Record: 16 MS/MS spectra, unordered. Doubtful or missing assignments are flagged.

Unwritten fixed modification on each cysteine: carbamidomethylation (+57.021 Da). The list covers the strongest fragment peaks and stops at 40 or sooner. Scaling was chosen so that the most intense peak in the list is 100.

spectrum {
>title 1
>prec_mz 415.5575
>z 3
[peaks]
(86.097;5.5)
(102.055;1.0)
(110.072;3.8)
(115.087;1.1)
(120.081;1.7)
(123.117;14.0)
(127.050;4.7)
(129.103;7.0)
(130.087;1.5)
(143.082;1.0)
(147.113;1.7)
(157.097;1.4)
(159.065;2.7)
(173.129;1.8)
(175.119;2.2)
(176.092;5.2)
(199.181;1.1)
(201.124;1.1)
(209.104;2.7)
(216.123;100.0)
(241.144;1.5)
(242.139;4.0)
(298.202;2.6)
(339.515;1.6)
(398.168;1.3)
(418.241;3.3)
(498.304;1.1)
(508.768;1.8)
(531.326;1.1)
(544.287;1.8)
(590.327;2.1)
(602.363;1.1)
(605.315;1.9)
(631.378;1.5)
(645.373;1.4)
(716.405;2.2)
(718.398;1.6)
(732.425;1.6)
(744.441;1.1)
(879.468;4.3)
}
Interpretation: unknown
Neutral mass: 1243.651 Da

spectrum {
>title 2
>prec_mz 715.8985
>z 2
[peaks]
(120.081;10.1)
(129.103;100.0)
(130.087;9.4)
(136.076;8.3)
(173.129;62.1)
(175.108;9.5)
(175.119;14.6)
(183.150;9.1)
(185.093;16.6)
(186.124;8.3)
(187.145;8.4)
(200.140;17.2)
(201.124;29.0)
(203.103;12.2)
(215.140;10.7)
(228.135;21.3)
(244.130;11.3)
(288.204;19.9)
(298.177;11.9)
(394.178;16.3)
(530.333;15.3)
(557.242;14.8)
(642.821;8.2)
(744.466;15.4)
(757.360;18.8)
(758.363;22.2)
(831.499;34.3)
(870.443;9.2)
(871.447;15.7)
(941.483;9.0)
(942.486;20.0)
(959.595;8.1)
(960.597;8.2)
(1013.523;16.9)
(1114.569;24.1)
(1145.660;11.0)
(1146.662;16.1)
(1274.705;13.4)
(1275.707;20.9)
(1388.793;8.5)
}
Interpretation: (+42.01)-IEGEKSTILELR as its M+1 isotope [99%]
Calculated mass: 1428.7824 Da
Neutral mass: 1429.782 Da (M+1 peak)
Stretches of unproven order: G3-E4, T7-I8, L9-E10
Assignments:
175.119 → y1
288.204 → y2
530.333 → y4
744.466 → y6
831.499 → y7
959.595 → y8
1145.660 → y10
1274.705 → y11
960.597 → y8 iso1
1146.662 → y10 iso1
1275.707 → y11 iso1

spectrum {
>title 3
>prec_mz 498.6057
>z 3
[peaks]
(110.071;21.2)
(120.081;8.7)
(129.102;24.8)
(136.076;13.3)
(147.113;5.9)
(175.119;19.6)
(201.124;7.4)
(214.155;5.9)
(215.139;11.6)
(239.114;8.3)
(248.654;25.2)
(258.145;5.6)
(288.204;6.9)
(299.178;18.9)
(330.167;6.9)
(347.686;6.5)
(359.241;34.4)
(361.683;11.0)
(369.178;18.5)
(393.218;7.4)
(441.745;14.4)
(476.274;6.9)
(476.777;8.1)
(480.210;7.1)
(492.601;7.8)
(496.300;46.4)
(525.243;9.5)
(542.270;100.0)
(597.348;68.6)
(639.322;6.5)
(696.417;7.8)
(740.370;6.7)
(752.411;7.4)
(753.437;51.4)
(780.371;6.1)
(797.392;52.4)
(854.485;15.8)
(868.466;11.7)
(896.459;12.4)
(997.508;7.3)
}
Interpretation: unidentified
Neutral mass: 1492.795 Da

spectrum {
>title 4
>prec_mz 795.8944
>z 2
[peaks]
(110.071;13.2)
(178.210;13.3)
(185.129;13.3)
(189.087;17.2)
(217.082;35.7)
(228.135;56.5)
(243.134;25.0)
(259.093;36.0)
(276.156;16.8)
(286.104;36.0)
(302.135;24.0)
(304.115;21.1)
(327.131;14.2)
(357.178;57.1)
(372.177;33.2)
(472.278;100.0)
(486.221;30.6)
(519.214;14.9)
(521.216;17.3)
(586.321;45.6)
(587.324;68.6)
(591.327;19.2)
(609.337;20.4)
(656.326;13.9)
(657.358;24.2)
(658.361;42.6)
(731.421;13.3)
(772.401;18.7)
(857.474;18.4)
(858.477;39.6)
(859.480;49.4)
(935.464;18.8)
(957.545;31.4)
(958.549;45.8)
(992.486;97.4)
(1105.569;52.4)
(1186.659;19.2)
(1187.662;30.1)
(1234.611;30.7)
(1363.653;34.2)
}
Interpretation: (+42.01)-AIEELGYYHPVEK as its M+1 isotope [90%]
Calculated mass: 1588.7773 Da
Neutral mass: 1589.774 Da (M+1 peak)
Stretches of unproven order: A1-I2, P10-V11, E12-K13
Assignments:
276.156 → y2
472.278 → y4
609.337 → y5
772.401 → y6
935.464 → y7
992.486 → y8
1105.569 → y9
1234.611 → y10
1363.653 → y11
591.327 → y5-H2O
372.177 → int(IEE)
521.216 → int(GYYH)
110.071 → H immonium

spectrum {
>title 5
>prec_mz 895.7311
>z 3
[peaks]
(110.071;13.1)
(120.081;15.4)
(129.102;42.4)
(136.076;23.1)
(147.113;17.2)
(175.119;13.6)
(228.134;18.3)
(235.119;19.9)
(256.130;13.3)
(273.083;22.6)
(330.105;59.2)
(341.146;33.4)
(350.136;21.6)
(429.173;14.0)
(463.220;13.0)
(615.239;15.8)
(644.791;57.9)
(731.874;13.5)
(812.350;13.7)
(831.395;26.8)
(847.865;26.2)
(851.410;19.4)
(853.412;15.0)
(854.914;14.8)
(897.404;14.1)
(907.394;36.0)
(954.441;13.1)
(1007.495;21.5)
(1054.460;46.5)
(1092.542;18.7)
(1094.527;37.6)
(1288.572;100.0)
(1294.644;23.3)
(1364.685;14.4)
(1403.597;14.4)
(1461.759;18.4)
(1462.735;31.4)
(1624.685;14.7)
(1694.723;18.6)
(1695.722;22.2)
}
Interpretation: not identified
Neutral mass: 2684.171 Da

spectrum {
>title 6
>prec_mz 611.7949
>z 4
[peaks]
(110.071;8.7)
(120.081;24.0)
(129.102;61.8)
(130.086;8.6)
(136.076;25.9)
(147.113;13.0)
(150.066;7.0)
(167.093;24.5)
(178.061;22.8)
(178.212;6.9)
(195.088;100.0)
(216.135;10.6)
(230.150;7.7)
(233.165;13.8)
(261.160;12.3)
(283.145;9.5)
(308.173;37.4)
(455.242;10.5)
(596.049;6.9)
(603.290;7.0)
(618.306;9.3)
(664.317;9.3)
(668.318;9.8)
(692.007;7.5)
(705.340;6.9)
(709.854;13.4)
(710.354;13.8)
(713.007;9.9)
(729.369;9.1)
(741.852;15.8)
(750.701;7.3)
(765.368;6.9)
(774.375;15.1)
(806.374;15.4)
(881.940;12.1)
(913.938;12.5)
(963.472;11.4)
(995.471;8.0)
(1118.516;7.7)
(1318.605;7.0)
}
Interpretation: no confident match
Neutral mass: 2443.150 Da

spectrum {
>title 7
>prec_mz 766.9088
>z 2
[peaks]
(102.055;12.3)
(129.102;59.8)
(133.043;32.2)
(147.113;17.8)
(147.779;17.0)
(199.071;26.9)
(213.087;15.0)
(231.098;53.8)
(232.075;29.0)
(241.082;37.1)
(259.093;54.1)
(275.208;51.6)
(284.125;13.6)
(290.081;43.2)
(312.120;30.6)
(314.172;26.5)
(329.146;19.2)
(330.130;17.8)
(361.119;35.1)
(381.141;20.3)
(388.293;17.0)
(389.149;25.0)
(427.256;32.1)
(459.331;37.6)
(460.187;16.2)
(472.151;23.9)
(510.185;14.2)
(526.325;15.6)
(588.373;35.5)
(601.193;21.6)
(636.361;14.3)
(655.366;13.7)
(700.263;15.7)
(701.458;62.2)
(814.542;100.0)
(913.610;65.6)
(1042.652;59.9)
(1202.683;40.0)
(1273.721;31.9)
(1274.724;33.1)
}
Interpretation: EEACEVIIEAIKK as its M+1 isotope [99%]
Calculated mass: 1530.7963 Da
Neutral mass: 1531.803 Da (M+1 peak)
Stretches of unproven order: none
Assignments:
147.113 → y1
275.208 → y2
388.293 → y3
459.331 → y4
588.373 → y5
701.458 → y6
814.542 → y7
913.610 → y8
1042.652 → y9
1202.683 → y10
1273.721 → y11
259.093 → b2
330.130 → b3
129.102 → y1-H2O
241.082 → b2-H2O
312.120 → b3-H2O
472.151 → b4-H2O
601.193 → b5-H2O
700.263 → b6-H2O
102.055 → a1
231.098 → a2
232.075 → int(AC)
290.081 → int(CE)
314.172 → int(IEA)
361.119 → int(EAC)
389.149 → int(CEV)
427.256 → int(IIEA)
460.187 → int(ACEV)
133.043 → C(cam) immonium
1274.724 → y11 iso1

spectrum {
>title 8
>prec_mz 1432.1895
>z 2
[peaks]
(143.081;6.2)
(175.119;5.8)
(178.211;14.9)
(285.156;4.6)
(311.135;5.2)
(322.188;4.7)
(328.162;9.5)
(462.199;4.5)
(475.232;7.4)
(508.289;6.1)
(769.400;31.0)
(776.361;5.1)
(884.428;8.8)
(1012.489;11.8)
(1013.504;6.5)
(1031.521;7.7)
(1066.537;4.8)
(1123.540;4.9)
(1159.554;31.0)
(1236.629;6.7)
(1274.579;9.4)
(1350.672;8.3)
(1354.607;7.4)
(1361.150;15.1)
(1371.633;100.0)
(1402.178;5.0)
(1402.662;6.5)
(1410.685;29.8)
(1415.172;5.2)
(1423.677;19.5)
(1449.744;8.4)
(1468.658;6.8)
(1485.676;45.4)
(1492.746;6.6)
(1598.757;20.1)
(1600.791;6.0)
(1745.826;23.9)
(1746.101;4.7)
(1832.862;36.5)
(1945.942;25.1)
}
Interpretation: (+42.01)-VGQ(+0.98)FEEGKLSFLNPDFQDNFSVFR [85%] or (+42.01)-VGQFEEGKLSFLNPDFQDNFSVFR as its M+1 isotope [5%]
Calculated mass: 2862.3501 Da
Neutral mass: 2862.364 Da
Stretches of unproven order: V1-K8, N19-F20, S21-V22
Assignments (first sequence):
175.119 → y1
322.188 → y2
508.289 → y4
769.400 → y6
884.428 → y7
1012.489 → y8
1159.554 → y9
1274.579 → y10
1371.633 → y11
1485.676 → y12
1598.757 → y13
1745.826 → y14
1832.862 → y15
1945.942 → y16
1492.746 → b13
1354.607 → y11-NH3
1468.658 → y12-NH3
1013.504 → b9-H2O
1423.677 → parent-NH3++

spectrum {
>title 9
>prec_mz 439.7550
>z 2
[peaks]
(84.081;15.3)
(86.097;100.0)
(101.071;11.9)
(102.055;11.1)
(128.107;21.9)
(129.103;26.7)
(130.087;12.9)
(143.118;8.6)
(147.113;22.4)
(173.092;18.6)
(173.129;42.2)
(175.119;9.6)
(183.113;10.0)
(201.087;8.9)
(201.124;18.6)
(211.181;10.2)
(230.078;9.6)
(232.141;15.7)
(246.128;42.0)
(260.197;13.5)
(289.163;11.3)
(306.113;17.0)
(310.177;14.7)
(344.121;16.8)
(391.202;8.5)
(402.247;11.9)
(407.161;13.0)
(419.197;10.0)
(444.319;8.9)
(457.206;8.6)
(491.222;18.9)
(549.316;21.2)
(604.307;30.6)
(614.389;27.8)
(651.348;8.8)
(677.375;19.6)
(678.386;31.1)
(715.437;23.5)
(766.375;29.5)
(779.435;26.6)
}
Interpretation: VTSM(+15.99)AILK [99%]
Calculated mass: 877.4943 Da
Neutral mass: 877.495 Da
Stretches of unproven order: S3-M4, A5-I6
Assignments:
147.113 → y1
260.197 → y2
444.319 → y4
678.386 → y6
779.435 → y7
201.124 → b2
129.103 → y1-H2O
130.087 → y1-NH3
614.389 → y6-CH4SO
715.437 → y7-CH4SO
183.113 → b2-H2O
173.129 → a2
306.113 → int(SM(+15.99)A)
407.161 → int(TSM(+15.99)A)
419.197 → int(SM(+15.99)AI)
84.081 → K-NH3 immonium
86.097 → L/I immonium

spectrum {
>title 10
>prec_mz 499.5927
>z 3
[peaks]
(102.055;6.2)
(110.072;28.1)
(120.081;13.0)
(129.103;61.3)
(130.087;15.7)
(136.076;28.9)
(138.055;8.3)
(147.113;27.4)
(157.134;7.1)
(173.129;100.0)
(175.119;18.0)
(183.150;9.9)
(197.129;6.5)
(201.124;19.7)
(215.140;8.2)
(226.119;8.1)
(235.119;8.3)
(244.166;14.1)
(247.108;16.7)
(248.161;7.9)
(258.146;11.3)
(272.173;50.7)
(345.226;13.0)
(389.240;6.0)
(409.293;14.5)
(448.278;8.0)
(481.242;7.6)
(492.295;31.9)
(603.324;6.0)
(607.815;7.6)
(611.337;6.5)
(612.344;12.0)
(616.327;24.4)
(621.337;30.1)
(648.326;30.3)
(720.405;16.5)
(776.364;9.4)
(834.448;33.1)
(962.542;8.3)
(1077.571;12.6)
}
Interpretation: SIAM(+15.99)DKNVEFAVR as its M+1 isotope [99%]
Calculated mass: 1494.7501 Da
Neutral mass: 1495.756 Da (M+1 peak)
Stretches of unproven order: S1-I2, A3-M4, A11-V12
Assignments:
175.119 → y1
345.226 → y3
492.295 → y4
621.337 → y5
720.405 → y6
834.448 → y7
962.542 → y8
1077.571 → y9
648.326 → y11++
201.124 → b2
776.364 → b7
603.324 → y5-H2O
616.327 → y11-CH4SO++
173.129 → a2
244.166 → a3
102.055 → E immonium
120.081 → F immonium

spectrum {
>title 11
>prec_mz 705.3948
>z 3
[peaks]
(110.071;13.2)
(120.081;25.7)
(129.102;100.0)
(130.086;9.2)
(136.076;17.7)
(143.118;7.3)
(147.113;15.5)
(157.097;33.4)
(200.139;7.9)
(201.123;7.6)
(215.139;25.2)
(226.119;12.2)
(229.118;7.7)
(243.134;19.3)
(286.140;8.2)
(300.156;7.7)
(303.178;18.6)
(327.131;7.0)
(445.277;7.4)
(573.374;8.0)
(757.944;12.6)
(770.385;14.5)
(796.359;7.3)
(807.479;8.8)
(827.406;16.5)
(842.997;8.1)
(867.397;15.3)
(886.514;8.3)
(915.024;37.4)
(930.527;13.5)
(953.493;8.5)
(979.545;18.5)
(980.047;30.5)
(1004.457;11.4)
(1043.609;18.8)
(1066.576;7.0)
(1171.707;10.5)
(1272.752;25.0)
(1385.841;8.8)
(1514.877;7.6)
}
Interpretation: (+42.01)-LEGSAVEITKLDEIKNALK as its M+1 isotope [99%]
Calculated mass: 2112.1678 Da
Neutral mass: 2113.163 Da (M+1 peak)
Stretches of unproven order: D12-I14, N16-L18
Assignments:
147.113 → y1
445.277 → y4
573.374 → y5
930.527 → y8
1043.609 → y9
1171.707 → y10
1272.752 → y11
1385.841 → y12
1514.877 → y13
757.944 → y13++
807.479 → y14++
842.997 → y15++
886.514 → y16++
915.024 → y17++
979.545 → y18++
129.102 → y1-H2O
130.086 → y1-NH3
300.156 → int(AVE)
980.047 → y18++ iso1

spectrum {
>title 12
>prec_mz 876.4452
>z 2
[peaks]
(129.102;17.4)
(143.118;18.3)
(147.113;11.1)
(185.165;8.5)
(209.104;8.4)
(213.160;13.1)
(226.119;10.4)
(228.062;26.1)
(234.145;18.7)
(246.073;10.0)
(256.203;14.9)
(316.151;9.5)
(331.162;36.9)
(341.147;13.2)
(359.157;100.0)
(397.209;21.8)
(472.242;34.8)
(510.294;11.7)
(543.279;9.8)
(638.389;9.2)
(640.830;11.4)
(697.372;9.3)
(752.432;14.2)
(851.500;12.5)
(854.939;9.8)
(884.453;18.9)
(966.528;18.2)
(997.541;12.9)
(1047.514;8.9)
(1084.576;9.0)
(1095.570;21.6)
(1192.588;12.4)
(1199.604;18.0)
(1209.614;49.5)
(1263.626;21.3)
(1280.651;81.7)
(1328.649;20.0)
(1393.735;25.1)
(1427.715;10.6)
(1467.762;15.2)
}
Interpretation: (+42.01)-SDLLANEDVNKLYSK as its M+1 isotope [99%]
Calculated mass: 1749.8785 Da
Neutral mass: 1750.876 Da (M+1 peak)
Stretches of unproven order: S1-L3
Assignments:
147.113 → y1
234.145 → y2
397.209 → y3
510.294 → y4
638.389 → y5
752.432 → y6
851.500 → y7
966.528 → y8
1095.570 → y9
1209.614 → y10
1280.651 → y11
640.830 → y11++
1393.735 → y12
697.372 → y12++
129.102 → y1-H2O
1192.588 → y10-NH3
1263.626 → y11-NH3

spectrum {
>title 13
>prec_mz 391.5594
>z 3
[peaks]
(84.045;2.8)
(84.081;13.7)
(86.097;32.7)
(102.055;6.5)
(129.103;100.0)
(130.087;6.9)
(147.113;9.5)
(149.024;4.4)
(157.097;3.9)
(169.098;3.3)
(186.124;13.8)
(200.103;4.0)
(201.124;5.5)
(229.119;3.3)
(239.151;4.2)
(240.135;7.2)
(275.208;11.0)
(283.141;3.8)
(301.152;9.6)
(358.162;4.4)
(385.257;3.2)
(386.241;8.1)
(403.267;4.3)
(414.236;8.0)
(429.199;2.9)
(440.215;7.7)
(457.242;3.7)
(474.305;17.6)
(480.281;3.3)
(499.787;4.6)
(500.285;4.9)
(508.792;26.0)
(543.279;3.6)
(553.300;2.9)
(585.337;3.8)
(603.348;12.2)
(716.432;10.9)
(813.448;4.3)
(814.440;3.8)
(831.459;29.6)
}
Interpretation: (+42.01)-IGKDLEAQKK as its M+1 isotope [90%]
Calculated mass: 1170.6608 Da
Neutral mass: 1171.656 Da (M+1 peak)
Stretches of unproven order: none
Assignments:
147.113 → y1
275.208 → y2
403.267 → y3
474.305 → y4
603.348 → y5
716.432 → y6
831.459 → y7
480.281 → y8++
508.792 → y9++
129.103 → y1-H2O
130.087 → y1-NH3
385.257 → y3-H2O
386.241 → y3-NH3
585.337 → y5-H2O
813.448 → y7-H2O
814.440 → y7-NH3
499.787 → y9-H2O++
186.124 → int(GK)
200.103 → int(AQ)
201.124 → int(DL-CO)
229.119 → int(DL)
301.152 → int(GKD)
358.162 → int(DLE)
414.236 → int(GKDL)
429.199 → int(DLEA)
457.242 → int(EAQK)
84.045 → E-H2O immonium
84.081 → K-NH3 immonium
86.097 → L/I immonium
102.055 → E immonium
500.285 → y9-H2O++ iso1

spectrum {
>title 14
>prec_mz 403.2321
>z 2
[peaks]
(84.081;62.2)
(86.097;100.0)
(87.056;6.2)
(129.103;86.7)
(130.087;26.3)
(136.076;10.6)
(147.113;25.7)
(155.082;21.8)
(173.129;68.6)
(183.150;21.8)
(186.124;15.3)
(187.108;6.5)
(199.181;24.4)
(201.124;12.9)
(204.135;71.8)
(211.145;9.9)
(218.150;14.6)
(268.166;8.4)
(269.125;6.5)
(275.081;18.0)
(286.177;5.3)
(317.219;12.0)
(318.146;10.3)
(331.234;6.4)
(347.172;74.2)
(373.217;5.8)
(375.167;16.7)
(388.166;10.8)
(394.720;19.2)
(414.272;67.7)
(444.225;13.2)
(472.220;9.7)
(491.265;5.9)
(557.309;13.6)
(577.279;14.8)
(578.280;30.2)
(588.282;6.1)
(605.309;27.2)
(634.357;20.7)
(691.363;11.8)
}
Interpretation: not identified
Neutral mass: 804.450 Da

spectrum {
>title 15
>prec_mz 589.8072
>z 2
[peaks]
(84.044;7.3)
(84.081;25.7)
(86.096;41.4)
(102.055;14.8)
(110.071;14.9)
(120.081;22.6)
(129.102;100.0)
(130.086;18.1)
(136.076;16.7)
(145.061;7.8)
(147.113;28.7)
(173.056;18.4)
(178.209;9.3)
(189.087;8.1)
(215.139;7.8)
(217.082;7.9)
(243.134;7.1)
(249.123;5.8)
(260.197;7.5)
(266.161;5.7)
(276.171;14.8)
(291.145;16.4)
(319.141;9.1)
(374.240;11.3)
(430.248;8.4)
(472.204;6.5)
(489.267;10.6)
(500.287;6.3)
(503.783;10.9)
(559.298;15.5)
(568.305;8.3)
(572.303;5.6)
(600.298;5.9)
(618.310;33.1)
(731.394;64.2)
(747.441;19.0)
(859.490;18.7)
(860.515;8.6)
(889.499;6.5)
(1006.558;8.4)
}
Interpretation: (+42.01)-EFKIEDNLK as its M+1 isotope [99%]
Calculated mass: 1176.6027 Da
Neutral mass: 1177.600 Da (M+1 peak)
Stretches of unproven order: none
Assignments:
147.113 → y1
260.197 → y2
374.240 → y3
489.267 → y4
618.310 → y5
731.394 → y6
859.490 → y7
430.248 → y7++
1006.558 → y8
503.783 → y8++
129.102 → y1-H2O
130.086 → y1-NH3
600.298 → y5-H2O
215.139 → int(IE-CO)
243.134 → int(IE)
276.171 → int(FK)
472.204 → int(IEDN)
84.044 → E-H2O immonium
84.081 → K-NH3 immonium
86.096 → L/I immonium
102.055 → E immonium
120.081 → F immonium

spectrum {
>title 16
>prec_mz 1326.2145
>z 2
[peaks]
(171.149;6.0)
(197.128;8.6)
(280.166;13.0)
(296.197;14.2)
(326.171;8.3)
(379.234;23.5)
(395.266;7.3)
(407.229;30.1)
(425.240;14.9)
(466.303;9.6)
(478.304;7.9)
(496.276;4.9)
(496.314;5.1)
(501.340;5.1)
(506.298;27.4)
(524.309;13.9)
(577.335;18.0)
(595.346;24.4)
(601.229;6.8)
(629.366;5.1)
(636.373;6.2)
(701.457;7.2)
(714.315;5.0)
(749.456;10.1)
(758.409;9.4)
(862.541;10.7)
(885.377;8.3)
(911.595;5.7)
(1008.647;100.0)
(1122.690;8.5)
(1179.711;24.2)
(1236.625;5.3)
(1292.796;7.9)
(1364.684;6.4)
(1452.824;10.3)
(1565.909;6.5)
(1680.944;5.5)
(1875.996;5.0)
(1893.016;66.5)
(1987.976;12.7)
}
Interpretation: EPVVVAYPDDLCIGNPPLSLQLIK as its M+1 isotope [99%]
Calculated mass: 2649.4088 Da
Neutral mass: 2650.414 Da (M+1 peak)
Stretches of unproven order: E1-V3, P8-D9, P17-L18, S19-L20, Q21-K24
Assignments:
501.340 → y4
701.457 → y6
911.595 → y8
1008.647 → y9
1122.690 → y10
1179.711 → y11
1292.796 → y12
1452.824 → y13
1565.909 → y14
1680.944 → y15
1893.016 → y17
326.171 → b3
425.240 → b4
524.309 → b5
595.346 → b6
758.409 → b7
1875.996 → y17-NH3
407.229 → b4-H2O
506.298 → b5-H2O
577.335 → b6-H2O
496.314 → a5
197.128 → int(PV)
296.197 → int(PVV)
395.266 → int(PVVV)
466.303 → int(PVVVA)
601.229 → int(PDDLC)
629.366 → int(PVVVAY)
636.373 → int(PPLSLQ)
714.315 → int(PDDLCI)

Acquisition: The biological source of the sample is Borreliella burgdorferi.